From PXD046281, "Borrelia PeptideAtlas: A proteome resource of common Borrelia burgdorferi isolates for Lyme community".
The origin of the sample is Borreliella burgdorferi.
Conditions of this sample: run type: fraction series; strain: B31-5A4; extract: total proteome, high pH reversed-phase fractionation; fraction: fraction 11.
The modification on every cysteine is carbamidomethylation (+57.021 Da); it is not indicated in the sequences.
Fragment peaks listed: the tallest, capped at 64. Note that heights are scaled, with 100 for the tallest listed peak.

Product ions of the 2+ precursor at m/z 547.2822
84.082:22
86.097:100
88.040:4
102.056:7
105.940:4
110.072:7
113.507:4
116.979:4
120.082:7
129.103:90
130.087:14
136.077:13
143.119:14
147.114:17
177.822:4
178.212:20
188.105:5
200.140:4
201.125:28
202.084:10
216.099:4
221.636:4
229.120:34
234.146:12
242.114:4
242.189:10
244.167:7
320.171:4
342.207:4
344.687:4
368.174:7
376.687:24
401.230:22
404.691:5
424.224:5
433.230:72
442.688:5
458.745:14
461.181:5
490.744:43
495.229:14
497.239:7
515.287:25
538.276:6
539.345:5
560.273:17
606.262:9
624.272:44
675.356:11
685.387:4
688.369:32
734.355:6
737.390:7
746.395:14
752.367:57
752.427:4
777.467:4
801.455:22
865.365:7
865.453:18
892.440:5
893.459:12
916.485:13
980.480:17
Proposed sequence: IDIKENM[Oxidation]SK (confidence 0.99)
Explained intensity: 79%
Neutral mass: 1092.550 Da
Order taken from the database: N6-M7
Fragment ions:
84.082: K-NH3 immonium
86.097: L/I immonium
88.040: D immonium
102.056: E immonium
129.103: y1-H2O+
130.087: y1-NH3+
147.114: y1+
201.125: a2+
229.120: b2+
234.146: y2+
242.189: IK internal
342.207: b3+
344.687: y6-CH4SO++
368.174: y6-NH3++
376.687: y6++
401.230: y7-CH4SO++
424.224: y7-H2O++
433.230: y7++
458.745: y8-CH4SO++
490.744: y8++
495.229: y4+
515.287: parent-CH4SO++
538.276: parent-H2O++
560.273: y5-CH4SO+
606.262: y5-H2O+
624.272: y5+
688.369: y6-CH4SO+
734.355: y6-H2O+
752.367: y6+
801.455: y7-CH4SO+
865.453: y7+
916.485: y8-CH4SO+
980.480: y8+